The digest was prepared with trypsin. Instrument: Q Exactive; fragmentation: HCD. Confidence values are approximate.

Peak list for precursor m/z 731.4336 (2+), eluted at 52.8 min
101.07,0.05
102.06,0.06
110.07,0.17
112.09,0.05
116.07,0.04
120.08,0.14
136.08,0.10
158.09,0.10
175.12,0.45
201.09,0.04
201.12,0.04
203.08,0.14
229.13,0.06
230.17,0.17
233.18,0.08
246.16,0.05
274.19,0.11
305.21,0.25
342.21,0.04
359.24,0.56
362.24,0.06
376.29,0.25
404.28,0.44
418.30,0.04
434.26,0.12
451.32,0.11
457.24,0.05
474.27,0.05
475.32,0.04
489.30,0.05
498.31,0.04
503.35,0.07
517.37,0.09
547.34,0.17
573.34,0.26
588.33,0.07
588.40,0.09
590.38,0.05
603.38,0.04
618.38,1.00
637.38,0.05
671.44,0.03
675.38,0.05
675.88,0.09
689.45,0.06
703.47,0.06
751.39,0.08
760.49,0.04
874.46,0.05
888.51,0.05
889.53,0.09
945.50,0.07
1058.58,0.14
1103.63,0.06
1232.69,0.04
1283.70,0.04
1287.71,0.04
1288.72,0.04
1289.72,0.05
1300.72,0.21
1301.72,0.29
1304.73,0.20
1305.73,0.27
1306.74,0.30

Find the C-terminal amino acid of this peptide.
It is arginine (R).

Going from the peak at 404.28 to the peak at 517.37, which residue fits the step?
The separation is 113.09, consistent with leucine or isoleucine (L/I) at residue mass 113.08.

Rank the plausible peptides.
[TMTpro]-VLATAEVDLAR
Reliability: almost certain, 99%

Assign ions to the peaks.
102.06 is immonium E, 112.09 is immonium R-NH3, 158.09 is y1-NH3, 175.12 is y1, 229.13 is y2-NH3, 246.16 is y2, 305.21 is cleaved tag, 342.21 is y3-NH3, 359.24 is y3, 376.29 is a1, 404.28 is b1, 457.24 is y4-NH3, 474.27 is y4, 517.37 is b2, 573.34 is y5, 588.40 is b3, 671.44 is b4-H2O, 689.45 is b4, 760.49 is b5, 874.46 is y8, 889.53 is b6, 945.50 is y9, 1058.58 is y10, 1103.63 is b8

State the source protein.
EH domain-binding protein 1-like protein 1 (EHBP1L1, Q8N3D4), residues 112 to 122.

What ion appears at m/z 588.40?
m/z 588.40 is b3: the first 3 residues (VLA), charge 1+.

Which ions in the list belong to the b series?
b1, b2, b3, b4, b5, b6 and b8.

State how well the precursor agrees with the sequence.
Expected m/z 731.4334; deviation +0.2 ppm.